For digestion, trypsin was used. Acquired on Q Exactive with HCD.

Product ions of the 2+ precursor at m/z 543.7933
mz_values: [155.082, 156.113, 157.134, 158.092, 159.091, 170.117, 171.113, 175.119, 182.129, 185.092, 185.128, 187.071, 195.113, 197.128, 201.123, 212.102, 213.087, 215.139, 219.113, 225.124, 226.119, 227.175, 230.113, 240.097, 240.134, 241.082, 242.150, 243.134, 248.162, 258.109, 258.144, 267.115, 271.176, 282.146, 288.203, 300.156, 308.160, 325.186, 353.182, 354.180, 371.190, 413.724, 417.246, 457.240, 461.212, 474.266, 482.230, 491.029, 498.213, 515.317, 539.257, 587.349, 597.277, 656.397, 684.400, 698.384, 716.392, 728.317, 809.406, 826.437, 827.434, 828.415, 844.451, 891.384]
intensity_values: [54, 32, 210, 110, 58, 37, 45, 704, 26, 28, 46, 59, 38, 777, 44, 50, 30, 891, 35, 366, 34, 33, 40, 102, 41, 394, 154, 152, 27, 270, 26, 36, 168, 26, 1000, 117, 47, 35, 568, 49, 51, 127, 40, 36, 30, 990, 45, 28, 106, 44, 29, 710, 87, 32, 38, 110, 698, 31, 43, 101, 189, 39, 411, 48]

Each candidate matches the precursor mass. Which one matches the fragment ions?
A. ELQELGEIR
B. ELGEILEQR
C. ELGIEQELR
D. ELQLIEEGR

A, ELQELGEIR.

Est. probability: 99%
Peak assignments: y1-NH3 158.092, LG internal 171.113, y1 175.119, GE internal 187.071, a2 215.139, b2-H2O 225.124, QE-CO internal 230.113, QE-H2O internal 240.097, LQ internal 242.150, b2 243.134, QE internal 258.109, y2-NH3 271.176, ELG-H2O internal 282.146, y2 288.203, ELG internal 300.156, b3-H2O 353.182, b3 371.190, y7-H2O++ 413.724, y3 417.246, y4-NH3 457.240, y4 474.266, y5 587.349, y6-H2O 698.384, y6 716.392, y7-H2O 826.437, y7 844.451